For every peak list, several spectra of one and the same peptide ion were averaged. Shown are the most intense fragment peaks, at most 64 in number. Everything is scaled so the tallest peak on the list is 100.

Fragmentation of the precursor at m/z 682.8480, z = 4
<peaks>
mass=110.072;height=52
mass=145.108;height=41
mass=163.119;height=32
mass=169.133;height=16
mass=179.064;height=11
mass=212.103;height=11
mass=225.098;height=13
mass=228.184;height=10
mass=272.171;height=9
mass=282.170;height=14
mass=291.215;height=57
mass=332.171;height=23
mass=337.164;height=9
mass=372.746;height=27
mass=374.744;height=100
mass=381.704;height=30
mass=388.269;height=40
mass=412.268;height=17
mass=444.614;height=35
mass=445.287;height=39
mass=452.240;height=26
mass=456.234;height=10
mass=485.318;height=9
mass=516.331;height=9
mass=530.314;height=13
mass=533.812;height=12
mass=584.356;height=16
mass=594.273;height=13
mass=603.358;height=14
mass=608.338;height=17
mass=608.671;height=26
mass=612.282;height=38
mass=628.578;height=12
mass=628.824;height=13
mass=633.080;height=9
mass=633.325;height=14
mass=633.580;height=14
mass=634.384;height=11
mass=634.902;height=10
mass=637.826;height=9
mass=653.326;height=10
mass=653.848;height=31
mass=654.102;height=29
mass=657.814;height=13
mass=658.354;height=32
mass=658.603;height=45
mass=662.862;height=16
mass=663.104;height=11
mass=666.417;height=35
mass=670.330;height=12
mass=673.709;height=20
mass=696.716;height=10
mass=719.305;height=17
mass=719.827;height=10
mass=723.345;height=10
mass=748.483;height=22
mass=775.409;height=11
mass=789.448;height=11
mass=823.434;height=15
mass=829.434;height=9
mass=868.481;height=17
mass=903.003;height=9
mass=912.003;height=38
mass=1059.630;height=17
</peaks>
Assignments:
* 110.072 = imm(H)
* 145.108 = intact tag
* 282.170 = b1
* 291.215 = y1
* 374.744 = y5²⁺
* 444.614 = y9³⁺
* 456.234 = b3
* 530.314 = y8²⁺
* 584.356 = int. DK[iTRAQ4plex]PV
* 608.338 = y14³⁺
* 608.671 = y14³⁺ 13C
* 612.282 = b5-H3PO4
* 658.354 = prec-H3PO4⁴⁺
* 658.603 = prec-H3PO4⁴⁺ 13C
* 666.417 = y9²⁺
* 673.709 = y16³⁺
* 748.483 = y5
* 789.448 = y11²⁺
* 868.481 = y13²⁺
* 903.003 = y14-H2O²⁺
* 912.003 = y14²⁺
* 1059.630 = y8
Potential peptides:
* [iTRAQ4plex]-HSSSS[Phospho]PVSGTMDK[iTRAQ4plex]PVDLSTRK[iTRAQ4plex] | 70%
* [iTRAQ4plex]-HSSS[Phospho]SPVSGTMDK[iTRAQ4plex]PVDLSTRK[iTRAQ4plex] | 15%
* [iTRAQ4plex]-HSSSSPVS[Phospho]GTMDK[iTRAQ4plex]PVDLSTRK[iTRAQ4plex] | 5%
Taxon: Mus musculus

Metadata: organism=Mus musculus. The fragments were produced by HCD.